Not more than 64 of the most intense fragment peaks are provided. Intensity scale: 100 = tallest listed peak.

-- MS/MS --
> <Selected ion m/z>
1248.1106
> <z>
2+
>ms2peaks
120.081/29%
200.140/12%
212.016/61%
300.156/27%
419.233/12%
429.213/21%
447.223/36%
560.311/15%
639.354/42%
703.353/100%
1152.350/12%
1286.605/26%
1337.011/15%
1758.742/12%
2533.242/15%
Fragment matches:
y6: 703.35
y11: 1286.61
b3 +EGL: 300.16
b4 +F: 447.22
b5 +L: 560.31
y6-CH4SO: 639.35
b4-H2O: 429.21
imm(F): 120.08
Best candidate: EGLFLIGTTNYPEEIDPGLM[Oxidation]NR
Match confidence: about even
Precursor neutral mass: 2494.207 Da

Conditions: This one is from Bacillus subtilis subsp. subtilis str. 168. Sample details: strain: 168. Proteins were proteolysed with trypsin. Spectra from Q Exactive.